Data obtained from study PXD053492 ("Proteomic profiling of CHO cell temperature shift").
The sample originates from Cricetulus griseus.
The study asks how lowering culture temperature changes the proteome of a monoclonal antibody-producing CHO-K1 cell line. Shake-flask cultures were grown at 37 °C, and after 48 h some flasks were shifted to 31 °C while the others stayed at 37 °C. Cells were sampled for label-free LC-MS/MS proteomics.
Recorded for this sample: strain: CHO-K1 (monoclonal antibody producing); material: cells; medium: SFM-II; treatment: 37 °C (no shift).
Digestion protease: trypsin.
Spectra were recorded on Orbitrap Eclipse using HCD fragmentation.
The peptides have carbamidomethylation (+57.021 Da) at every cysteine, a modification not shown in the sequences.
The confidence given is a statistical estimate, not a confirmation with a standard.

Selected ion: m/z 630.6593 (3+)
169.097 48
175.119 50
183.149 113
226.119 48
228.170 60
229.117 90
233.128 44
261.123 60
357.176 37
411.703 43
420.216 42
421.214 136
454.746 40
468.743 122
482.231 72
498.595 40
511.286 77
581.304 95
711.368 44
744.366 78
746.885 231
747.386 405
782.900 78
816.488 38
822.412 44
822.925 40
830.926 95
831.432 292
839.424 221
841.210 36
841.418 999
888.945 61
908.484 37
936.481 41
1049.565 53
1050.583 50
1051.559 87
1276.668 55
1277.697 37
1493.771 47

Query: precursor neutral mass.
Multiplying (m/z − 1.00728) by 3 gives a neutral mass of 1888.956 Da.

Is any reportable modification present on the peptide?
No modifications to list.

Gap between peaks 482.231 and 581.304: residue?
Gap of 99.073 observed, consistent with residue mass 99.068 for valine (V).

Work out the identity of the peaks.
175.12: y1 +R, 482.23: y4 +YGS, 581.30: y5 +V, 744.37: y6 +Y, 841.42: y7 +P, 421.21: y7^2, 1051.56: y9 +PI, 1276.67: y11 +PQ, 831.43: y14^2 +QEK, 888.95: y15^2 +D, 229.12: b2 +ID, 357.18: b3 +Q, 711.37: b6 +EKP, 839.42: b7 +Q, 420.22: b7^2, 936.48: b8 +P, 468.74: b8^2, 1049.57: b9 +I, 822.93: y14-NH3^2, 411.70: b7-NH3^2, 908.48: a8, 226.12: int. PQ, 233.13: int. PY-CO, 261.12: int. PY

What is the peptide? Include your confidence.
IDQEKPQPIPYVYGSR (99%)

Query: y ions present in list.
y1, y4, y5, y6, y7, y9, y11, y14 and y15.